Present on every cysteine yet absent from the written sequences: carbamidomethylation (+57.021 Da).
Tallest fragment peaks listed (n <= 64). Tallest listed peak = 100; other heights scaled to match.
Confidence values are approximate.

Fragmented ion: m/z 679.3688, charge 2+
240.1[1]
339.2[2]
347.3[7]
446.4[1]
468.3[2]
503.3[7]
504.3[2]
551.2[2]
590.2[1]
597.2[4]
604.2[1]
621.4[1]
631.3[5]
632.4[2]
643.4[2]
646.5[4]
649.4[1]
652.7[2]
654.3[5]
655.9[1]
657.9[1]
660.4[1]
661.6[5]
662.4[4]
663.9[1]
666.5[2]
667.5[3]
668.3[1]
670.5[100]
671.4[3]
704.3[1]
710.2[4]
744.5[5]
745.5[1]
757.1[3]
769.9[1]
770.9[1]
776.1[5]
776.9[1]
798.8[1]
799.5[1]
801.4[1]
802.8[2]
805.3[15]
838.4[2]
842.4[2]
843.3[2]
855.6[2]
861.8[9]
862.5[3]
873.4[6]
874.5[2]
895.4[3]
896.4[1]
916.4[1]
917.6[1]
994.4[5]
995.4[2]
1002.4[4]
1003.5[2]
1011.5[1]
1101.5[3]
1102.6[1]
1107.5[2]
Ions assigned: b3-NH3 339.2 | y3 347.3 | y5 503.3 | y5+i 504.3 | b5-NH3 597.2 | y6 631.3 | y6+i 632.4 | precursor-H2O^2 670.5 | b6-NH3 710.2 | y7 744.5 | y7+i 745.5 | y8 873.4 | y8+i 874.5 | b8-NH3 895.4 | b8-NH3+i 896.4 | b9-NH3 994.4 | b9-NH3+i 995.4 | y9 1002.4 | y9+i 1003.5 | y10 1101.5 | y10+i 1102.6
Peptide call: QQVEELQGVLSK
Reliability: 0.99
Elemental formula: C58H100N16O21
Precursor error: -1.4 ppm
Matched intensity: 62%
Cleavages seen: 7 of 11
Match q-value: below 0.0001
Species: Magallana gigas
Precursor neutral mass: 1356.723 Da

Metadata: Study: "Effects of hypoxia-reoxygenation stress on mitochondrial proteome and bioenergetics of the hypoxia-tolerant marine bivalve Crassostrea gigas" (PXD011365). Sample origin: Magallana gigas. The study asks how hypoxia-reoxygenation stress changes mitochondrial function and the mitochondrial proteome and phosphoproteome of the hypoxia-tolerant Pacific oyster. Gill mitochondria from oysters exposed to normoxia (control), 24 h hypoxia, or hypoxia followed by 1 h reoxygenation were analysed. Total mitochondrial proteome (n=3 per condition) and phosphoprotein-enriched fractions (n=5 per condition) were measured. Sample conditions: material: gill mitochondria; extract: phosphoprotein-enriched mitochondrial proteins. Proteins were proteolysed with trypsin. Expect fragment mass errors of up to 0.5 m/z.